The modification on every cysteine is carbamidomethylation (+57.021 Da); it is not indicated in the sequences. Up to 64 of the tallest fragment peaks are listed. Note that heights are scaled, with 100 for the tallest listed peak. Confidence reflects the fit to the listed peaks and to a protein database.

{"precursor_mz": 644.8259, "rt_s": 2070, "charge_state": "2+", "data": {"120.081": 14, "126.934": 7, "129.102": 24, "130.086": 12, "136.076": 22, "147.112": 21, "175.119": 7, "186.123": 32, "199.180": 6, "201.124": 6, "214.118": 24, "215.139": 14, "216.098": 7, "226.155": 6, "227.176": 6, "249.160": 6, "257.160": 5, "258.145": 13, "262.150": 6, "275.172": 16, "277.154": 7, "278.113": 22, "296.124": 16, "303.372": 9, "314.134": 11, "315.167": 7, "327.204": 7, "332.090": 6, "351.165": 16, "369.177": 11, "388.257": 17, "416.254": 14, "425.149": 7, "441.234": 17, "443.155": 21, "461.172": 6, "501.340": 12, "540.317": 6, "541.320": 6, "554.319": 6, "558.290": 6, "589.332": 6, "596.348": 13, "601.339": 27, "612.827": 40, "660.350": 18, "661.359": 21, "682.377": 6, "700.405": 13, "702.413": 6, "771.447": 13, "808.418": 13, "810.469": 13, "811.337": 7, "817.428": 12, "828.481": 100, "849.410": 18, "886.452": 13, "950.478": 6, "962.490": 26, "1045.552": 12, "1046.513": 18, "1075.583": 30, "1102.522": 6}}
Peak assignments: 129.10 y1-H2O | 130.09 y1-NH3 | 147.11 y1 | 257.16 y2-H2O | 258.15 y2-NH3 | 275.17 y2 | 296.12 b3-H2O | 314.13 b3 | 388.26 y3 | 441.23 int PTEI | 443.16 b4-H2O | 461.17 b4 | 501.34 y4 | 554.32 int PTEII | 612.83 precursor-CH4SO^2 | 682.38 int PTEIIQ | 810.47 y7-H2O | 828.48 y7 | 950.48 b9-CH4SO
Call: [-17.0265]-QTTM[+15.9949]PTEIIQK (secure, 99%)
Modified residues: cyclisation to pyroglutamate on the N-terminus and oxidation on M4
Formula: C55H93N13O20S
Calculated mass: 1287.6381 Da
Error: -0.6 ppm
Matched intensity: 39%
Bond coverage: 6 of 10
Protein match: Band 4.1-like protein 2 (EPB41L2, A0A2B4RUM3)
Taxon: Stylophora pistillata
Measured neutral mass: 1287.637 Da
Order not shown by the fragments: Q1-T3, P5-E7

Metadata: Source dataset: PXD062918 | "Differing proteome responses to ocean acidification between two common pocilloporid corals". The sample under study is from Stylophora pistillata. Recorded for this sample: material: whole body tissue; treatment: seawater pCO2 ~940 ppm; time: 62 days; medium: seawater at 28 C; method: Q Exactive HF, label-free. Digestion of the proteins employed trypsin. The fragments were produced by HCD.